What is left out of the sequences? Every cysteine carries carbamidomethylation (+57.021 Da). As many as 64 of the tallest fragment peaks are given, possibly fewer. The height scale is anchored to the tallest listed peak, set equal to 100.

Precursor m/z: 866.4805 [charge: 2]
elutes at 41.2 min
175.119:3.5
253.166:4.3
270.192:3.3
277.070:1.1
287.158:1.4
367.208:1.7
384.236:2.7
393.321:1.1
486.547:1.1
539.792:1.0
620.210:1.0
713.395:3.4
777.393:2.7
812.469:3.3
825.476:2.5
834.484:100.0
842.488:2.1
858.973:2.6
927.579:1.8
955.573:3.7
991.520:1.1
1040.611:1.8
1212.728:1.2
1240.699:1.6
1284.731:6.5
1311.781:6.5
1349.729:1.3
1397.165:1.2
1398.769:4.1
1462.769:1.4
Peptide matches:
1. LRNPFLTIPTSVM(+15.99)AR - confident
Mods: oxidation on M13
Theoretical neutral mass: 1730.9502 Da
Precursor error: -2.1 ppm
Backbone bonds with an ion: 7 of 14
Neutral mass: 1730.946 Da
Order not fixed by the main ion series: L1-R2, P4-L6, P9-S11, V12-A14
Ions assigned:
175.119:3.5 (y1)
253.166:4.3 (b2-NH3)
270.192:3.3 (b2)
277.070:1.1 (?)
287.158:1.4 (?)
367.208:1.7 (b3-NH3)
384.236:2.7 (b3)
393.321:1.1 (?)
486.547:1.1 (?)
539.792:1.0 (?)
620.210:1.0 (?)
713.395:3.4 (y7-CH4SO)
777.393:2.7 (y7)
812.469:3.3 (?)
825.476:2.5 (?)
834.484:100.0 (precursor-CH4SO(2+))
842.488:2.1 (b7)
858.973:2.6 (?)
927.579:1.8 (a8)
955.573:3.7 (b8)
991.520:1.1 (y9)
1040.611:1.8 (y10-CH4SO)
1212.728:1.2 (?)
1240.699:1.6 (b11)
1284.731:6.5 (y12-CH4SO)
1311.781:6.5 (?)
1349.729:1.3 (?)
1397.165:1.2 (?)
1398.769:4.1 (y13-CH4SO)
1462.769:1.4 (y13)

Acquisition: Origin (species): Prevotella intermedia ATCC 25611 = DSM 20706. The sample: strain: ATCC 25611; medium: brain-heart infusion and tryptic soy broth with hemin, vitamin K and cysteine; time: 24 h growth. Digested with trypsin. Acquired on Orbitrap Fusion Lumos.